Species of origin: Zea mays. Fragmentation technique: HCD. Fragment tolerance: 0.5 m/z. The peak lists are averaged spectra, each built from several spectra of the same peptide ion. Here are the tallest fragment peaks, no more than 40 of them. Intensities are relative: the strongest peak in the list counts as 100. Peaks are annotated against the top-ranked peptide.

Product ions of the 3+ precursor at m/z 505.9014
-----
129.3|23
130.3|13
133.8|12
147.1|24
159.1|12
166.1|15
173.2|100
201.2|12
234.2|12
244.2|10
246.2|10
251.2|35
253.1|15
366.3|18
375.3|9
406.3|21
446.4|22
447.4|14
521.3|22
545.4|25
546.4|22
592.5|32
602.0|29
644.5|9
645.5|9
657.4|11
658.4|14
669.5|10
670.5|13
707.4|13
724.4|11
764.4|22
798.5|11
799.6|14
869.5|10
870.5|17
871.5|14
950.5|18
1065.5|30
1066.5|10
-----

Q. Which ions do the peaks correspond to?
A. 147.1 y1 +K, 246.2 y2 +V, 406.3 y3 +C[Carbamidomethyl], 521.3 y4 +D, 592.5 y5 +A, 707.4 y6 +D, 764.4 y7 +G, 950.5 y8 +W, 1065.5 y9 +D, 602.0 y10 2+ +H, 658.4 y11 2+ +I, 201.2 b2 +SI, 129.3 y1-H2O, 173.2 a2, 159.1 imm. W, 1066.5 y9 13C

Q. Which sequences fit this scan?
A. SIIHDWGDADC[Carbamidomethyl]VK
Reliability: 99%

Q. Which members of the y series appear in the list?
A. y1, y2, y3, y4, y5, y6, y7, y8, y9, y10 and y11.

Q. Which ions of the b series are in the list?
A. b2.